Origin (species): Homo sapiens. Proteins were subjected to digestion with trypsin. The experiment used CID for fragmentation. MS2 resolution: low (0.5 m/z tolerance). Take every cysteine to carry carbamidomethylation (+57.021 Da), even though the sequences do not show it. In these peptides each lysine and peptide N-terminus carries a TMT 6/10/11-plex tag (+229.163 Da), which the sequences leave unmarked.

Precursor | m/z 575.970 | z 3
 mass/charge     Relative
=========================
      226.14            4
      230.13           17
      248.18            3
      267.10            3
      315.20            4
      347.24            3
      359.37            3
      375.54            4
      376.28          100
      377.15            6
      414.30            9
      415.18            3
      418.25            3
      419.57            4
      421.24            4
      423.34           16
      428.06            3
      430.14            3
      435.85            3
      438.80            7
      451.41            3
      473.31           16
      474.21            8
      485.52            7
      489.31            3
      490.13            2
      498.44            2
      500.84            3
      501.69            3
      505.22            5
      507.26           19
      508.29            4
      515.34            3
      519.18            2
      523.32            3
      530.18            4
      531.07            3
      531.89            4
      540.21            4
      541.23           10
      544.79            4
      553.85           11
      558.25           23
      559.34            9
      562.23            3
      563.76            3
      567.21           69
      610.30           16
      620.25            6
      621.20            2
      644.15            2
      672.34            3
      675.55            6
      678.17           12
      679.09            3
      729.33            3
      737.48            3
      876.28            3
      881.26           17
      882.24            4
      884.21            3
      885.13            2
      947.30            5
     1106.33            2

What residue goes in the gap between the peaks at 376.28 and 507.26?
For a gap of 130.98, the match is methionine (M), with residue mass 131.04.

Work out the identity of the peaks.
376.28 y1, 377.15 y1 13C, 423.34 y5^2+, 507.26 y2, 508.29 y2 13C, 553.85 b7^2+, 610.30 b8^2+, 881.26 b5, 882.24 b5 13C, 1106.33 b7

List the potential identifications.
EEMDFPQLMK, probability 99%